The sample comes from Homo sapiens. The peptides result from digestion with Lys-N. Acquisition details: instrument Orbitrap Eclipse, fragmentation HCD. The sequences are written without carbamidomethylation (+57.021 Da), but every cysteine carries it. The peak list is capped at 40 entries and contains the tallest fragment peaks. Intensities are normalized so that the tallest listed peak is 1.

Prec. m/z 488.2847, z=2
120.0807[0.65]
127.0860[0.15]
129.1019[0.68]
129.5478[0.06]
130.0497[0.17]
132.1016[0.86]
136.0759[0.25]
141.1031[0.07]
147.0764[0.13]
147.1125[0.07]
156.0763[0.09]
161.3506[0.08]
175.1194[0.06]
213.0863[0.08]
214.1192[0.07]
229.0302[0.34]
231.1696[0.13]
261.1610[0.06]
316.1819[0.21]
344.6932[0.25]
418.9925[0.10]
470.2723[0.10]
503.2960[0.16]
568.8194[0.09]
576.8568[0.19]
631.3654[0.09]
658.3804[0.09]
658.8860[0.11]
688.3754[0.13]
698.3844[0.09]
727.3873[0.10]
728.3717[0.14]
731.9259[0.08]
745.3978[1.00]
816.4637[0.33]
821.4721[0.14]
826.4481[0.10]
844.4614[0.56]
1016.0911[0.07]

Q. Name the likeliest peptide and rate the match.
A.
  KGGLFQGGVL | very high, 99%

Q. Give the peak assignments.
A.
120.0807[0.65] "F immonium"
127.0860[0.15] "?"
129.1019[0.68] "?"
129.5478[0.06] "?"
130.0497[0.17] "?"
132.1016[0.86] "y1"
136.0759[0.25] "?"
141.1031[0.07] "?"
147.0764[0.13] "?"
147.1125[0.07] "?"
156.0763[0.09] "?"
161.3506[0.08] "?"
175.1194[0.06] "?"
213.0863[0.08] "?"
214.1192[0.07] "int. GGV"
229.0302[0.34] "?"
231.1696[0.13] "y2"
261.1610[0.06] "int. LF"
316.1819[0.21] "b6²⁺"
344.6932[0.25] "b7²⁺"
418.9925[0.10] "?"
470.2723[0.10] "?"
503.2960[0.16] "b5"
568.8194[0.09] "?"
576.8568[0.19] "?"
631.3654[0.09] "?"
658.3804[0.09] "?"
658.8860[0.11] "?"
688.3754[0.13] "b7"
698.3844[0.09] "?"
727.3873[0.10] "b8-H2O"
728.3717[0.14] "b8-NH3"
731.9259[0.08] "?"
745.3978[1.00] "b8"
816.4637[0.33] "?"
821.4721[0.14] "?"
826.4481[0.10] "b9-H2O"
844.4614[0.56] "b9"
1016.0911[0.07] "?"

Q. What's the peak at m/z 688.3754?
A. That peak, m/z 688.3754, is b7: the first 7 residues (KGGLFQG), charge 1+.